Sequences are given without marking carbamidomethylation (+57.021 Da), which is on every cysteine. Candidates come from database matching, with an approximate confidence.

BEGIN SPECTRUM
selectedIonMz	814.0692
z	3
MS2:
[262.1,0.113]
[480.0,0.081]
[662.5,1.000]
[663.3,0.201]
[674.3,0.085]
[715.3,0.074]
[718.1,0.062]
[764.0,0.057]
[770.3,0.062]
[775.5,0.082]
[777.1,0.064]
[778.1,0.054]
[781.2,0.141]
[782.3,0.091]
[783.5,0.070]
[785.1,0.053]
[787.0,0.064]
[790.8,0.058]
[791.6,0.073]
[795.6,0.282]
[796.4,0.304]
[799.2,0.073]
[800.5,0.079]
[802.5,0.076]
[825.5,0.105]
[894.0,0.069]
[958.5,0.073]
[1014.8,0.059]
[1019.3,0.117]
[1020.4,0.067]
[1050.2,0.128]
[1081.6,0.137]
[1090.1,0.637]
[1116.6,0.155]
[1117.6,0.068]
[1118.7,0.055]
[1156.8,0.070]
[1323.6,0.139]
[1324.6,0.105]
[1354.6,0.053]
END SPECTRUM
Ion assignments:
y2 262.1
y7 781.2
y7 isotope 782.3
y15-H2O++ 799.2
b8 825.5
y9 1019.3
y9 isotope 1020.4
y20++ 1050.2
b21++ 1090.1
y22++ 1156.8
Candidate peptides:
1. KNVANQGLPTQNGVTHFEAGDSR | good, 90%
Molecular formula: C102H162N34O36 | Calculated mass: 2439.1891 Da | Source protein: Photosystem I reaction center subunit V, chloroplastic (KP509_06G070700, A0A8T2UH90) | Neutral mass: 2439.186 Da | Order not shown by the fragments: N2-V3, A4-L8, P9-V14, T15-H16, F17-D21, S22-R23

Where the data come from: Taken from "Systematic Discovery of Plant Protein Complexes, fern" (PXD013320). Organism of origin: Ceratopteris richardii. The sample: run type: fraction series; material: frond extract; extract: native extract, size exclusion chromatography. The proteins had been digested by trypsin. Instrument of acquisition: Orbitrap Fusion. Fragment masses are of low resolution, good to about 0.5 m/z.